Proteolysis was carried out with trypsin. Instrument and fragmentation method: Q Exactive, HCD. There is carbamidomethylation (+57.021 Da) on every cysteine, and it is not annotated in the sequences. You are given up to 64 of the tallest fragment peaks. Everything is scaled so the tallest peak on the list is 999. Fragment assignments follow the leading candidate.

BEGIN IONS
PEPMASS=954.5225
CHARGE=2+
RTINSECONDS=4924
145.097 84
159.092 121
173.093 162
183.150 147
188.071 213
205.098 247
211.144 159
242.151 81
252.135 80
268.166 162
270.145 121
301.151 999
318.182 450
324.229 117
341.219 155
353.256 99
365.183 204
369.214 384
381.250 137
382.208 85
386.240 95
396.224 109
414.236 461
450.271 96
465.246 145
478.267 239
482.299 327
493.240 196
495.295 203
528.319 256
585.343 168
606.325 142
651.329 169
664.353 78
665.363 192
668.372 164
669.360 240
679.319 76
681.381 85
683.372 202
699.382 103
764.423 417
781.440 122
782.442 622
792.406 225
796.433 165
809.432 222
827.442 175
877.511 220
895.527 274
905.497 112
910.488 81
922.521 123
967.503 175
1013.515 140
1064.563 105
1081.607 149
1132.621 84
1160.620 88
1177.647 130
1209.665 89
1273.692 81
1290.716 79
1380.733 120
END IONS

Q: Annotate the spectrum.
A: a2 at 145.10, immonium W at 159.09, b2 at 173.09, int(LP-CO) at 183.15, y1 at 205.10, int(LP) at 211.14, int(QL) at 242.15, int(PTA-H2O) at 252.14, int(GPL) at 268.17, int(PTA) at 270.15, b3 at 301.15, y2 at 318.18, int(PLL) at 324.23, int(PTAV) at 369.21, int(GPLL) at 381.25, int(NGPL) at 382.21, a4 at 386.24, b4-H2O at 396.22, b4 at 414.24, int(PTAVL) at 482.30, y4 at 528.32, y5 at 585.34, b7-H2O at 665.36, b7 at 683.37, y6 at 699.38, b8 at 782.44, y7 at 827.44, b9-H2O at 877.51, b9 at 895.53, y8 at 1013.52, b10 at 1081.61, b11 at 1209.67, b13 at 1380.73

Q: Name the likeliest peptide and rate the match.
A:
* TAQLPTAVLWQNGPLLW (prob. 0.99)